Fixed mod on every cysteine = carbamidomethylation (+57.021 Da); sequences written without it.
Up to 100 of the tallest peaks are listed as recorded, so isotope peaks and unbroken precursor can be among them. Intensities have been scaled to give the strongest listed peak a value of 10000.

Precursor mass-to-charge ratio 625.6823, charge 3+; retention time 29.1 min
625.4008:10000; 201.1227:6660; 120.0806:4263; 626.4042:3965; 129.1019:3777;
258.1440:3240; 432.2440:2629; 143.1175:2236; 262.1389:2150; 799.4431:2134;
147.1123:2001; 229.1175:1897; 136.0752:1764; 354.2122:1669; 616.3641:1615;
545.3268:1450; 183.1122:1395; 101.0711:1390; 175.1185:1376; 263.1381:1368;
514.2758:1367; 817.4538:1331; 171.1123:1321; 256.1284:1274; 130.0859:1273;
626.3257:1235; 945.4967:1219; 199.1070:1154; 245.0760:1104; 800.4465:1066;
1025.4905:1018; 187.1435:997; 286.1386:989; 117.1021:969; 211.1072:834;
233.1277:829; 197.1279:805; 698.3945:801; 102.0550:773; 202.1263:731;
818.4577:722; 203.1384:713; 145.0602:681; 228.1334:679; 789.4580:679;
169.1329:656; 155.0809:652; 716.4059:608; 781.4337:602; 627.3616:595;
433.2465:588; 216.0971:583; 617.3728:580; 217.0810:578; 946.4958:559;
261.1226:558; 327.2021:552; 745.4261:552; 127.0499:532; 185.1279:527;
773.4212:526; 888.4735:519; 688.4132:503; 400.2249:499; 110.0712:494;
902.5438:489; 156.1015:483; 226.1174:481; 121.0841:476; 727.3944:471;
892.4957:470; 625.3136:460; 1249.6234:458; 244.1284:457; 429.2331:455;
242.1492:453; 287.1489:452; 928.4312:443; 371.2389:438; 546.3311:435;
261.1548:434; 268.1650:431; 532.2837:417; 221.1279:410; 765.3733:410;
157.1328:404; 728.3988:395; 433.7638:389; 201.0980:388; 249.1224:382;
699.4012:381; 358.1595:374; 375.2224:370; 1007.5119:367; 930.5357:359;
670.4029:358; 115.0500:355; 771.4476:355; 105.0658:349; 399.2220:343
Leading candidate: EVFRLATLGGSQALGLDK
Assignment confidence: 0.99
Runners-up: none in contention
PTMs: none | Chemical formula: C83H139N23O26 | Order not shown by the fragments: E1-V2, F3-R4, L5-A6, G10-Q12
Ions assigned: 101.0711 = Imm-Q | 102.0550 = a1 | 115.0500 = int GG | 120.0806 = Imm-F | 121.0841 = Imm-F isotope | 127.0499 = int GS-H2O | 129.1019 = y1-H2O | 130.0859 = y1-NH3 | 143.1175 = int LG-CO | 145.0602 = int GS | 147.1123 = y1 | 157.1328 = int LA-CO | 171.1123 = int LG | 185.1279 = int LA | 201.1227 = a2 | 202.1263 = a2 isotope | 211.1072 = b2-H2O | 216.0971 = int SQ | 228.1334 = int LGG | 229.1175 = b2 | 242.1492 = int ALG | 244.1284 = y2-H2O | 262.1389 = y2 | 286.1386 = int GLD | 375.2224 = y3 | 399.2220 = int LGLD | 400.2249 = b7-H2O 2+ | 432.2440 = y4 | 433.2465 = y4 isotope | 514.2758 = b4-H2O | 532.2837 = b4 | 545.3268 = y5 | 546.3311 = y5 isotope | 616.3641 = y6 | 617.3728 = y6 isotope | 627.3616 = b5-H2O | 688.4132 = a6 | 698.3945 = b6-H2O | 699.4012 = b6-H2O isotope | 716.4059 = b6 | 727.3944 = y7-NH3 | 728.3988 = y7-NH3 isotope | 789.4580 = a7 | 799.4431 = b7-H2O | 800.4465 = b7-H2O isotope | 817.4538 = b7 | 818.4577 = b7 isotope | 888.4735 = y9 | 902.5438 = a8 | 930.5357 = b8 | 945.4967 = y10 | 946.4958 = y10 isotope

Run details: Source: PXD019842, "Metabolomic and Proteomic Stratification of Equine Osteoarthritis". The sample material stems from Equus caballus. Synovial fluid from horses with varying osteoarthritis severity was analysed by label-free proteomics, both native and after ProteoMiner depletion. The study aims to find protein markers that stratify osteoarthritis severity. Recorded for this sample: material: synovial fluid; extract: ProteoMiner depleted. The peptides come from proteins digested with trypsin. What were the spectra measured on? Q Exactive.